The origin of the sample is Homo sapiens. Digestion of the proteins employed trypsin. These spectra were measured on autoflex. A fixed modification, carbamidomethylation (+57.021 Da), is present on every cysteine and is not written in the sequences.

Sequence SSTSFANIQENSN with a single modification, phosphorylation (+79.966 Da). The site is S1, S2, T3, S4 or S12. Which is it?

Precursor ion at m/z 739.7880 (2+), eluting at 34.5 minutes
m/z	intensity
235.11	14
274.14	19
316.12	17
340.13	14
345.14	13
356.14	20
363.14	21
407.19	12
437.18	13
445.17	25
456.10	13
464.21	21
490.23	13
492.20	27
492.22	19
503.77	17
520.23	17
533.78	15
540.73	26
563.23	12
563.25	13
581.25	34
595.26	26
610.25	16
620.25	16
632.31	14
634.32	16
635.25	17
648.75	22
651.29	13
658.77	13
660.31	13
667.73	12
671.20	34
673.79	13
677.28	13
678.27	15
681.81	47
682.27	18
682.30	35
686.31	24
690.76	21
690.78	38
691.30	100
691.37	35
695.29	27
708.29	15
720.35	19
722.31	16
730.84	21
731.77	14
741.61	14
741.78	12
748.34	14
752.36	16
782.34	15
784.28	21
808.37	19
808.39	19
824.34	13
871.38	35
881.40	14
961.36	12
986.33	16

S12 bears the modification, and the peptide is SSTSFANIQENS[+79.9663]N. Modification at S12 explains b6+ at 581.25, y5+ at 671.20 and b7+ at 695.29; modification at S4 does not. ion(s): b6+ at 581.25, y5+ at 671.20 and b7+ at 695.29 | fits: S12 | does not fit: T3. The ions b6+ at 581.25, y5+ at 671.20 and b7+ at 695.29 fit S12 and not S2.

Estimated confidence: 99%
Peak identities: y3-H3PO4+ at 316.12 | b4-H2O+ at 345.14 | b4+ at 363.14 | int(TSFA) at 407.19 | y4-H3PO4+ at 445.17 | b5-H2O+ at 492.20 | b6-H2O+ at 563.25 | b6+ at 581.25 | y5+ at 671.20 | b7-H2O+ at 677.28 | b7-NH3+ at 678.27 | y6-H3PO4+ at 686.31 | b7+ at 695.29 | y6+ at 784.28 | b8+ at 808.39 | y8-H3PO4+ at 871.38